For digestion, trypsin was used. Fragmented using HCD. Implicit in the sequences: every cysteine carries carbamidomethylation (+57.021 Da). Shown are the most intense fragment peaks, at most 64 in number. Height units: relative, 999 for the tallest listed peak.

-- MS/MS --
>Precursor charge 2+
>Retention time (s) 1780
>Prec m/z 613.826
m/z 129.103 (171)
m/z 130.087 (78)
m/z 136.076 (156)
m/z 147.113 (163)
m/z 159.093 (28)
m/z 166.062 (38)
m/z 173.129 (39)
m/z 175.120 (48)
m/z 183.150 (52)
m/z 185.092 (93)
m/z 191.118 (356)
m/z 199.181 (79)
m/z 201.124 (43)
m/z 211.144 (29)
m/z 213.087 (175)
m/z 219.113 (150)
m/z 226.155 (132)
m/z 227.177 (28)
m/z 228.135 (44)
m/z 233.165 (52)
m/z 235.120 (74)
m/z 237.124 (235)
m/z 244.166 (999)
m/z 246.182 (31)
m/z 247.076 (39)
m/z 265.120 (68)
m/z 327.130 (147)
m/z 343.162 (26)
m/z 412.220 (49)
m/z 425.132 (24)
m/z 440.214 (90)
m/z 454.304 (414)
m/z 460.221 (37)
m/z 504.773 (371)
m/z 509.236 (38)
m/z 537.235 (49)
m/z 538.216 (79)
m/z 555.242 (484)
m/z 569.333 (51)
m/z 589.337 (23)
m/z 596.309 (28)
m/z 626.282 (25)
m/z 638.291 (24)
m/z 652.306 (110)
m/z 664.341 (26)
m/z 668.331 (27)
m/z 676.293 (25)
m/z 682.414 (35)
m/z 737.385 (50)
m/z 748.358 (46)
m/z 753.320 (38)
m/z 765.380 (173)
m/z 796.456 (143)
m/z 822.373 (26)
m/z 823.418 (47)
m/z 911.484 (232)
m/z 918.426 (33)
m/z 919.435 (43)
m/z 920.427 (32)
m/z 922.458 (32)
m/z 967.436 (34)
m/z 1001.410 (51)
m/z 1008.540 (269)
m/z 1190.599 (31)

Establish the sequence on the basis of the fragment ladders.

Neutral precursor mass: 1225.637 Da, from m/z 613.826 at charge 2+.

The y series goes from the C-terminus, and its starting value is water plus a proton (19.018):
y1 147.113: +128.095 = K
y2 244.166: +97.053 = P
y4 454.304: +210.138 = a mass that would fit L/I + P
y5 569.333: +115.029 = D
y6 682.414: +113.081 = L/I
y7 796.456: +114.042 = N
y8 911.484: +115.028 = D
y9 1008.540: +97.056 = P
From the last y ion to the intact peptide (MH+): 218.10 = a mass that would fit A + F

Result: <gap 218.10>PDNLD<gap 210.138>PK, incomplete where a mass is shown. I and L are not distinguished.

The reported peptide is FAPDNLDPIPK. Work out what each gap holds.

218.10 Da is FA, whose residues add up to 218.106.
210.138 Da is PI, whose residues add up to 210.137.
Total: 1225.634 Da calculated, 1225.637 Da from the precursor.

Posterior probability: 0.99
Annotation: 129.10: y1-H2O; 130.09: y1-NH3; 147.11: y1; 183.15: PI-CO internal; 185.09: PD-CO internal; 191.12: a2; 211.14: PI internal; 213.09: PD internal; 219.11: b2; 226.16: y2-H2O; 228.14: NL internal; 244.17: y2; 327.13: PDN internal; 343.16: DNL internal; 440.21: PDNL internal; 454.30: y4; 504.77: y9^2; 555.24: PDNLD internal; 569.33: y5; 682.41: y6; 796.46: y7; 911.48: y8; 1008.54: y9